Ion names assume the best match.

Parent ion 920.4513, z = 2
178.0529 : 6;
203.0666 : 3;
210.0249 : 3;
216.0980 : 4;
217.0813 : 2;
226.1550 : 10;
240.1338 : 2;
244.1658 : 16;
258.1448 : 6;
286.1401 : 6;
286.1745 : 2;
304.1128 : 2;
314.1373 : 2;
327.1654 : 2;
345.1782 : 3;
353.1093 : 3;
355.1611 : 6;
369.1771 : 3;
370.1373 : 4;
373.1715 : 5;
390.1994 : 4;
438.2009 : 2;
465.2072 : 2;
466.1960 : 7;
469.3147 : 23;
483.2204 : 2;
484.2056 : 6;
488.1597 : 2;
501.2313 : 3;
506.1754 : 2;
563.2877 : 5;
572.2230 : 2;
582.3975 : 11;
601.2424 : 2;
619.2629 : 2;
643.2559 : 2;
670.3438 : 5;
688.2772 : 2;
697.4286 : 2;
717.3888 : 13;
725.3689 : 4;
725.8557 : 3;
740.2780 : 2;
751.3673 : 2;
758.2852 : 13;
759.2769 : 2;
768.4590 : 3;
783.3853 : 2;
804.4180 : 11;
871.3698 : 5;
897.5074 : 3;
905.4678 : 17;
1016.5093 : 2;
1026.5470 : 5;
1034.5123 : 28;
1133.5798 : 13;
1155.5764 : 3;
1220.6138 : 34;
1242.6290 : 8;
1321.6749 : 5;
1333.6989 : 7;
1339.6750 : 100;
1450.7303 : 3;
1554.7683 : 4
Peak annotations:
m/z 216.0980: internal-SQ
m/z 217.0813: internal-SE
m/z 226.1550: y2-18
m/z 244.1658: y2
m/z 258.1448: a3
m/z 286.1401: b3
m/z 314.1373: internal-PSE
m/z 345.1782: a4
m/z 355.1611: b4-18
m/z 373.1715: b4
m/z 469.3147: y4
m/z 483.2204: b5-18
m/z 484.2056: b5-17
m/z 501.2313: b5
m/z 572.2230: internal-PSEEE
m/z 582.3975: y5
m/z 643.2559: internal-PSEEEA
m/z 670.3438: y12^2+
m/z 697.4286: y6
m/z 725.3689: y13-18^2+
m/z 725.8557: y13-17^2+
m/z 768.4590: y7
m/z 897.5074: y8
m/z 1026.5470: y9
m/z 1242.6290: y11
m/z 1321.6749: y12-18
m/z 1339.6750: y12
m/z 1554.7683: y14
Top candidate: N[+0.9840]GLSQPSEEEADIPKPK [high, 95%]
PTMs: deamidation on N1; Chemical formula: C78H126N20O31; Calculated monoisotopic mass: 1838.8898 Da; Share of listed intensity explained: 54%; Cleavages seen: 11 of 16; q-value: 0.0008; Source protein: Nucleolar RNA helicase 2 (Ddx21, Q9JIK5); Species: Mus musculus; Stretches of unproven order: N1-L3, S7-E8, P14-K15, P16-K17

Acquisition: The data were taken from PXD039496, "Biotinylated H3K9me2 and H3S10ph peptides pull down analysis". Taxonomy: Mus musculus. Sample details: strain: EGFP-SSC cell line; material: spermatogonial stem cell lysate; time: 48 h differentiation co-culture; extract: biotin-streptavidin peptide pull-down, on-bead digest. Proteolysis was carried out with trypsin. The peptides were measured on Orbitrap Fusion Lumos. Fragment peaks have been charge-reduced to 1+ wherever their charge could be determined.